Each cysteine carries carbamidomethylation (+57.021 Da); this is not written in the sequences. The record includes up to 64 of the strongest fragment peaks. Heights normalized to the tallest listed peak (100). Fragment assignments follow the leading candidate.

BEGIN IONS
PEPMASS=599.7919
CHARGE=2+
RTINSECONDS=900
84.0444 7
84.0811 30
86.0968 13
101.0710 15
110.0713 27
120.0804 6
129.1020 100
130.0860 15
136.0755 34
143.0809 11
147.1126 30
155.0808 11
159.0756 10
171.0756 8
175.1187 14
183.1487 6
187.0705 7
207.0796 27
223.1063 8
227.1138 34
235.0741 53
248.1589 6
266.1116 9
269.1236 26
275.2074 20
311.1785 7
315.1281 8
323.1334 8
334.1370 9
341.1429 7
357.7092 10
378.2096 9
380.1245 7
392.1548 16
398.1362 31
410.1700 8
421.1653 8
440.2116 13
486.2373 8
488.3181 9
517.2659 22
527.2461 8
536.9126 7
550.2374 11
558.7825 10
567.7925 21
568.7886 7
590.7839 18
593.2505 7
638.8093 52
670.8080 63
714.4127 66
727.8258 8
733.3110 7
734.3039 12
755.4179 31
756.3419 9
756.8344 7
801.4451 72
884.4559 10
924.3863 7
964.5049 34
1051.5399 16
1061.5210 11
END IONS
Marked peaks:
ion	m/z
y1 +K	147.1126
y2 +K	275.2074
y4 +NV	488.3181
y6 +PE	714.4127
y6^2	357.7092
y7 +S	801.4451
y8 +Y	964.5049
y9 +S	1051.5399
b2 +M(ox)S	235.0741
b3 +Y	398.1362
y1-H2O	129.1020
y1-NH3	130.0860
y9-H2O^2	517.2659
b2-CH4SO	171.0756
b3-CH4SO	334.1370
b3-H2O	380.1245
a2	207.0796
p-CH4SO^2	567.7925
p-H2O^2	590.7839
PEN-H2O internal	323.1334
PEN internal	341.1429
PENV internal	440.2116
imm E-H2O	84.0444
imm K-NH3	84.0811
imm Y	136.0755
Leading candidate: M(ox)SYSPENVKK [99%]
PTMs: oxidation on M1 | Elemental formula: C51H83N13O18S | Calculated mass: 1197.5700 Da | Precursor mass error: -0.6 ppm | Matched intensity: 56% | Bonds covered: 7 of 9 | From protein: Uncharacterized protein (100118244, A0A7M7R0S9) | Residues: 54-63 | Species: Nasonia vitripennis

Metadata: The sample was obtained from Nasonia vitripennis. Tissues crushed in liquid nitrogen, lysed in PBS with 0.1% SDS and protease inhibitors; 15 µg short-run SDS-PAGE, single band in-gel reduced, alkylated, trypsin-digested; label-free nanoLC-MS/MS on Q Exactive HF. Enzyme: trypsin. MS/MS acquired on Q Exactive HF.